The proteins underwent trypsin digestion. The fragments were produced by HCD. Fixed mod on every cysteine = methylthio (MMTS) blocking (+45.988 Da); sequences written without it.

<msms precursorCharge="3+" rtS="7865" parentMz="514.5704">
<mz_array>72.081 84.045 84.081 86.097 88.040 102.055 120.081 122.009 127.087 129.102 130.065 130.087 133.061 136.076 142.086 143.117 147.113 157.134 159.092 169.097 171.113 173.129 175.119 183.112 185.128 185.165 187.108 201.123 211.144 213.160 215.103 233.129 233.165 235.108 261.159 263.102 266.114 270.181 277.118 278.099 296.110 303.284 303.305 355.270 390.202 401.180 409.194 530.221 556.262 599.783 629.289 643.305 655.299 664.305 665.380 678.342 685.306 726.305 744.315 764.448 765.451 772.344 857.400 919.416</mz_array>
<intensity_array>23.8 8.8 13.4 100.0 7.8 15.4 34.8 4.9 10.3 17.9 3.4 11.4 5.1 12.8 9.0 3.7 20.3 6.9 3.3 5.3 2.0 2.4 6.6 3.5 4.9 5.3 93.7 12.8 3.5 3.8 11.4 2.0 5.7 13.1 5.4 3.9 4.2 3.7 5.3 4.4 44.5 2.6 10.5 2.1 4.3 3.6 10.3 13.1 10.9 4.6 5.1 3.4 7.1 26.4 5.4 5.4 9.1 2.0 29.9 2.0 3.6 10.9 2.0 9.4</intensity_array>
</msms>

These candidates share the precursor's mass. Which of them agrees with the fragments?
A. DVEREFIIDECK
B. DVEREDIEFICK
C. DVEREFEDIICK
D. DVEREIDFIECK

The answer is B, DVEREDIEFICK. Matched b and y ions: 6 for A, 11 for B, 7 for C and 8 for D.

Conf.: 0.99
Marked peaks:
72.081	immonium V
84.045	immonium E-H2O
84.081	immonium K-NH3
86.097	immonium L/I
88.040	a1
102.055	immonium E
120.081	immonium F
129.102	y1-H2O
130.087	y1-NH3
147.113	y1
187.108	a2
215.103	b2
233.165	int(FI-CO)
261.159	int(FI)
277.118	int(EF)
278.099	y2-H2O
296.110	y2
390.202	int(IEF)
401.180	int(RED)
409.194	y3
530.221	int(ERED)
556.262	y4
599.783	y9++
629.289	b5
655.299	y10-H2O++
664.305	y10++
685.306	y5
726.305	b6-H2O
744.315	b6
857.400	b7